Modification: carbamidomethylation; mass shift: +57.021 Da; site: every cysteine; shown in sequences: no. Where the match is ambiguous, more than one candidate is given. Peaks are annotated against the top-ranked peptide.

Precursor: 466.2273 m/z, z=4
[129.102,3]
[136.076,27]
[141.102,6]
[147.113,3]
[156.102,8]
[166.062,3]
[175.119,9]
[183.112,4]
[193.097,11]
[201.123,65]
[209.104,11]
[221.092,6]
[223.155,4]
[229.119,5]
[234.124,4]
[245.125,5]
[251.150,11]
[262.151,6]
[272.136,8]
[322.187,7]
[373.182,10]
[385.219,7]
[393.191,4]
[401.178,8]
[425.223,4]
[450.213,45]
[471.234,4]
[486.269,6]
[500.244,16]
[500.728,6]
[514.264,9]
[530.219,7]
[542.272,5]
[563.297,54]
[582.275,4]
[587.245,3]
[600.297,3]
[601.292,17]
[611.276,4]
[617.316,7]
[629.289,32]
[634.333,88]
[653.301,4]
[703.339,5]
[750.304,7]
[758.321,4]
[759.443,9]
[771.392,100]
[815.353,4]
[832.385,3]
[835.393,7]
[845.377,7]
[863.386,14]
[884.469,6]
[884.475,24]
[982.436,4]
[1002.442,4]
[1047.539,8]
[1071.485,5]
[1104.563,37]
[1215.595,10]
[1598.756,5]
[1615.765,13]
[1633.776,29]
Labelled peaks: 136.08 Imm-Y, 175.12 y1, 193.10 int GY-CO, 201.12 a2, 209.10 int HA, 221.09 int GY, 223.16 int LH-CO, 229.12 b2, 245.13 y2-NH3, 251.15 int LH, 262.15 y2, 272.14 int RD, 322.19 int LHA, 385.22 b3, 393.19 y3, 401.18 int RDE, 450.21 y4, 471.23 int GYLH, 500.24 b4, 514.26 int IRDE, 530.22 int RDEE, 563.30 y5, 601.29 a5, 611.28 b5-H2O, 629.29 b5, 634.33 y6, 771.39 y7, 815.35 b7, 835.39 b15-H2O++, 884.48 y8, 1047.54 y9, 1104.56 y10, 1215.60 y11-H2O, 1615.77 y14-H2O, 1633.78 y14
Proposed peptide: DIRDEEGYLHALGMSR (0.99)
Molecular formula: C78H124N24O27S | Precursor error: +0.7 ppm | Intensity explained: 82% | From protein: Band 7 domain-containing protein (NEMVEDRAFT_v1g160746, A7RMZ4) | Species: Nematostella vectensis | Order not shown by the fragments: D1-I2

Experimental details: The origin of the sample is Nematostella vectensis. Eggs dejellied with cysteine; lysis in 8 M urea/ammonium bicarbonate, DTT/iodoacetamide, trypsin digestion, C18 StageTip desalting; nanoUHPLC 180-min gradient on 50 cm PepMap C18, Q Exactive Plus, data-dependent top-15 HCD. Proteins were cut into peptides with trypsin. Fragment peaks have been charge-reduced to 1+ wherever their charge could be determined.